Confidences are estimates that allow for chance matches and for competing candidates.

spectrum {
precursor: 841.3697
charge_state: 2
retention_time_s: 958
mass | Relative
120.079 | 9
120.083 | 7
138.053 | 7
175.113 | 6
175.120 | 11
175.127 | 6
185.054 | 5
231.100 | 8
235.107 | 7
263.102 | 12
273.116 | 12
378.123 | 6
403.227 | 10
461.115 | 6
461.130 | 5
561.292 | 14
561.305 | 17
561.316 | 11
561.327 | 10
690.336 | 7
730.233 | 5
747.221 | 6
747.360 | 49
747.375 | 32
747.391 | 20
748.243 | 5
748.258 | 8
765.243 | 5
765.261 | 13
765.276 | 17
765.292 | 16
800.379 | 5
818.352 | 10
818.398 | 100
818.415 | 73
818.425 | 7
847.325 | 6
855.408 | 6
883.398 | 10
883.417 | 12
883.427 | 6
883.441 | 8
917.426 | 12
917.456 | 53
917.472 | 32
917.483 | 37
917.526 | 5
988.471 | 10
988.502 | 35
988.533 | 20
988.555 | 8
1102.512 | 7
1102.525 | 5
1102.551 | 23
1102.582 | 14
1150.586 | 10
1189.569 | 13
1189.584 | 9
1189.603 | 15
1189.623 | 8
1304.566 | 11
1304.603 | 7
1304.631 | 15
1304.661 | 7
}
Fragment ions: 175.120: y1 | 403.227: y3 | 561.305: y5 | 690.336: y6 | 747.360: y7 | 818.398: y8 | 917.472: y9 | 988.502: y10 | 1102.551: y11 | 1189.584: y12 | 1304.603: y13 | 378.123: b3 | 765.276: b7 | 273.116: y2-NH3 | 800.379: y8-H2O | 748.243: b7-NH3 | 847.325: b8-NH3 | 120.079: imm F
Leading candidate: DDFDSNAVAGESALDR
Confidence in the match: 98%
Other possibilities: none in contention
Modifications: none
Chemical formula: C68H104N20O30
Precursor mass error: +1.3 ppm
Matched intensity: 38%
Bond coverage: 11 of 15
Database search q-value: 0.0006
Stretches of unproven order: D1-F3, S12-A13, L14-D15

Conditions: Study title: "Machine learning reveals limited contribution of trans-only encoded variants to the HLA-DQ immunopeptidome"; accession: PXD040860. The material is from Homo sapiens. The workflow contained no protease digestion step. The experiment used TripleTOF 5600 as its mass spectrometer.